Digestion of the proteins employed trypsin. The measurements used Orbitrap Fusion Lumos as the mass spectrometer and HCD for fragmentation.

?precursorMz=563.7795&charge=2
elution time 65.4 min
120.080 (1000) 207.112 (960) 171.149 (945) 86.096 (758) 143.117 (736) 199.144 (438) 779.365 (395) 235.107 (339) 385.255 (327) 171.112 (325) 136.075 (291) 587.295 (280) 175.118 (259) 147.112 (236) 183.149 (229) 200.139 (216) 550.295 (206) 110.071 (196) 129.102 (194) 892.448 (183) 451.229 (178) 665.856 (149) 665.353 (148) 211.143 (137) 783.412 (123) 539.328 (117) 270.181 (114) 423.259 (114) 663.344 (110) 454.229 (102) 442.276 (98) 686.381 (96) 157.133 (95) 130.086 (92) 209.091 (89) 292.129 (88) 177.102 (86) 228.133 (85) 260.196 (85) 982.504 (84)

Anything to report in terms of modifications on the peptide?
Modifications to report: none.

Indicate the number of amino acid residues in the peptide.
It has 9 residues.

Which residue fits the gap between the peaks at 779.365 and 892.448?
The spacing of 113.083 matches leucine or isoleucine (L/I), whose residue mass is 113.084.

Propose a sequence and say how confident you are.
#1 SFINDVFER - 99%

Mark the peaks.
  86.10 imm L/I
  120.08 imm F
  175.12 y1
  207.11 a2
  235.11 b2
  451.23 y3
  550.30 y4
  779.37 y6
  892.45 y7